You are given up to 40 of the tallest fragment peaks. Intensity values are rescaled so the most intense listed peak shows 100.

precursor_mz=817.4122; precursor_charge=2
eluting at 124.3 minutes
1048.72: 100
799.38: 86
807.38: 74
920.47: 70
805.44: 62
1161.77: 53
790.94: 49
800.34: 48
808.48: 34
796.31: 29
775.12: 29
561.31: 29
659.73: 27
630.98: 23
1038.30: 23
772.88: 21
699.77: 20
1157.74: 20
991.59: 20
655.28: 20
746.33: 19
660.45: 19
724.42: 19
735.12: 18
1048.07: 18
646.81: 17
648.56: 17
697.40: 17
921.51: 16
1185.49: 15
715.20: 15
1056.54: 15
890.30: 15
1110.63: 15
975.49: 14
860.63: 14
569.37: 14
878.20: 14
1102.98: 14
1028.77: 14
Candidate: TNEQLGALFVEEQR - 0.99
Mods: none; Precursor mass error: -0.6 ppm; Bond coverage: 7 of 13; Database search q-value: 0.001; Specificity: one end was not made by the enzyme
Ion assignments: 1048.72 is y9, 807.38 is y6, 920.47 is y7, 1161.77 is y10, 561.31 is y4, 991.59 is y8, 660.45 is y5, 697.40 is b7-NH3, 921.51 is y7 iso1, 1056.54 is b10-NH3, 569.37 is b5-NH3

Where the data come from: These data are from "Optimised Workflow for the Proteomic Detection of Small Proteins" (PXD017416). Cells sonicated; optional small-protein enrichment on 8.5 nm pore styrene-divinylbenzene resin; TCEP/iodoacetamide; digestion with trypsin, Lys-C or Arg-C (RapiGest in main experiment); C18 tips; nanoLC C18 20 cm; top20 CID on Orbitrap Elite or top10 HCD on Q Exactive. Sample conditions: organism: Bacillus subtilis; strain: 168 trp+; material: cells; extract: Arg-C digest; method: LTQ Orbitrap Elite, CID. The protein sample was treated with trypsin for digestion. Method used for fragmentation: CID. Low-resolution MS/MS; allow 0.5 m/z on fragment masses.